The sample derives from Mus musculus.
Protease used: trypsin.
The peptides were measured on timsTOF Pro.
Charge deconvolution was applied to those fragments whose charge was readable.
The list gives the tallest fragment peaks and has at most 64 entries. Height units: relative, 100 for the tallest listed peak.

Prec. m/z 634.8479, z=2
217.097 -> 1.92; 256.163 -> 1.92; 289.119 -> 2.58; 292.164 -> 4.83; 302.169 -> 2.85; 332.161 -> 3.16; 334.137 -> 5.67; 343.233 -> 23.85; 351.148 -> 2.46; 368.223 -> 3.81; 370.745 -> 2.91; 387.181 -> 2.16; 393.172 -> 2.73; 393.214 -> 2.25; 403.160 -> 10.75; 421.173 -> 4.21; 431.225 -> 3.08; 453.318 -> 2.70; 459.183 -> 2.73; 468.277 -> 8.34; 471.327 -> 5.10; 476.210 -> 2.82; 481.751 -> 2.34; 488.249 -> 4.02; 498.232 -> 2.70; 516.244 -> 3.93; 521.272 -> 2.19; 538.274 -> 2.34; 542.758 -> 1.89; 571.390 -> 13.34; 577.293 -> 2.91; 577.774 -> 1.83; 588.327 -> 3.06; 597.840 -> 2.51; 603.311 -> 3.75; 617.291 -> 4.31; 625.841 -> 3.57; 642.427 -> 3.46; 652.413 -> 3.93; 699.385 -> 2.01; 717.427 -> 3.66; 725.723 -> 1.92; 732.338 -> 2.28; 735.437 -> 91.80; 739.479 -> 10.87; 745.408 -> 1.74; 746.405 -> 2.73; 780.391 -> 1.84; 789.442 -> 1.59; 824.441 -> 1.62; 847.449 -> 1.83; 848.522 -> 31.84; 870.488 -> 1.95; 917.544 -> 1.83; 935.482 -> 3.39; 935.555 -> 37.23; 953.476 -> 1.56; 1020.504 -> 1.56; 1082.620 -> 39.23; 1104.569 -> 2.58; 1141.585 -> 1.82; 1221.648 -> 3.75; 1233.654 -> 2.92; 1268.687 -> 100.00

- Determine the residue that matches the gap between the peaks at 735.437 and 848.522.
  For a gap of 113.085, the match is leucine or isoleucine (L/I), with residue mass 113.084.

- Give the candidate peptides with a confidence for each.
  GEFSITYKPVK, high, 99%

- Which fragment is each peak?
  343.233: y3
471.327: y4
735.437: y6
368.223: y6++
848.522: y7
935.555: y8
468.277: y8++
1082.620: y9
334.137: b3
421.173: b4
453.318: y4-H2O
717.427: y6-H2O
917.544: y8-H2O
403.160: b4-H2O
516.244: b5-H2O
617.291: b6-H2O
1104.569: b10-H2O
393.172: a4
625.841: prec-H2O++
1268.687: prec
292.164: YK internal
302.169: SIT internal
393.214: TYK internal

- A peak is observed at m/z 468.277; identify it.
  The ion y8++ gives the peak at m/z 468.277; it corresponds to the last 8 residues (SITYKPVK), charge 2+.

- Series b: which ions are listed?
  b3 and b4.

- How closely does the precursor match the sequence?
  Expected m/z 634.8479; deviation 0.0 ppm.